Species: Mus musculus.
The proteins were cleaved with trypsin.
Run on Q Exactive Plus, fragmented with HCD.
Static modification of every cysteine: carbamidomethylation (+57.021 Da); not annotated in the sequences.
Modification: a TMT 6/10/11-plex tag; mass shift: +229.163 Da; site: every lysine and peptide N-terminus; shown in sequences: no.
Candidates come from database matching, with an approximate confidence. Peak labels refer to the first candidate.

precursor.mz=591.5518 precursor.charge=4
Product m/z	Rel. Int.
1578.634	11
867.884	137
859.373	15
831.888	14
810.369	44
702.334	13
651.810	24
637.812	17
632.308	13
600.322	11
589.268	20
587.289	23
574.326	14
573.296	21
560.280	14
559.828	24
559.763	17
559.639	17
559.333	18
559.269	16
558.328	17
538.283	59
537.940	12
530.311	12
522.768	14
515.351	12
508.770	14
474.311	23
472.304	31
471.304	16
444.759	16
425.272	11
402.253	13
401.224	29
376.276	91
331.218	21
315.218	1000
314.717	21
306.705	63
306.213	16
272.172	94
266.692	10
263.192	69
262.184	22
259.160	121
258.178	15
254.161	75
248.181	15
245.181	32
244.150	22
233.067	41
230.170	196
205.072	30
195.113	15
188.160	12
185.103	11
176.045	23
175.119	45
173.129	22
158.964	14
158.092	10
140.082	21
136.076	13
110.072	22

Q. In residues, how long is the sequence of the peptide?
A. Its length is 16 residues.

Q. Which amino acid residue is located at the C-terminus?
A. K (lysine).

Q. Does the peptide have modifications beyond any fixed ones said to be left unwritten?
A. No modifications to list.

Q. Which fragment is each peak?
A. 376.276 y1 +K, 266.692 y2^2 +R, 315.218 y3^2 +P, 331.218 b1 +T, 402.253 b2 +A, 530.311 b3 +Q, 401.224 b5^2 +RD, 522.768 b7^2 +NE, 587.289 b8^2 +E, 651.810 b9^2 +E, 702.334 b10^2 +T, 810.369 b12^2 +TD, 867.884 b13^2 +D, 515.351 y2-NH3, 258.178 y2-NH3^2, 306.705 y3-NH3^2, 859.373 b13-NH3^2, 254.161 internal-PR, 230.170 tag ion

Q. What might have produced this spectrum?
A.
#1 TAQRDNEEETTDDPRK: 99%